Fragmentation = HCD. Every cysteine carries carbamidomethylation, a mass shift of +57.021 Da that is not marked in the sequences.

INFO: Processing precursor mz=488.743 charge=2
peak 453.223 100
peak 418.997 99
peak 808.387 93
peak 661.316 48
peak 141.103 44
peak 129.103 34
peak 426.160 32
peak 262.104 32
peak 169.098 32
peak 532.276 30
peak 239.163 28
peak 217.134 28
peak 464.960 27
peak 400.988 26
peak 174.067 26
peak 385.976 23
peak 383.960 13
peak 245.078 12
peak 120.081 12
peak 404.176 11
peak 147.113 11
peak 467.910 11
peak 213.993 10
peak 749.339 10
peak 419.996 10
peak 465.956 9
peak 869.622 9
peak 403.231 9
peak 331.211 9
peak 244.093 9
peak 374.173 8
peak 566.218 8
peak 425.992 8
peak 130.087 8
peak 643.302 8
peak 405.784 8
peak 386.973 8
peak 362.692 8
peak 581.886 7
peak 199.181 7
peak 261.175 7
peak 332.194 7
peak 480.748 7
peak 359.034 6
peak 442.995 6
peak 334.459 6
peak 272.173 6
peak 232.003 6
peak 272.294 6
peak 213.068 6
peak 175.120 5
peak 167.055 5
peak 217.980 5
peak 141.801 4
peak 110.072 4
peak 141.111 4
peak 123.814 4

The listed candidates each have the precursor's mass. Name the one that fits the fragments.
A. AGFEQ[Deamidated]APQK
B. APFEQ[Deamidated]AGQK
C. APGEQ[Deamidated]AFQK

B = APFEQ[Deamidated]AGQK. The b and y ions that match come to 2 for A, 8 for B and 4 for C.

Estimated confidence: secure
Peak assignments:
mz,ion
120.081,imm F
129.103,y1-H2O
130.087,y1-NH3
141.103,a2
147.113,y1
169.098,b2
332.194,y3
374.173,int(PFE)
403.231,y4
453.223,y8^2
532.276,y5
643.302,y6-H2O
661.316,y6
808.387,y7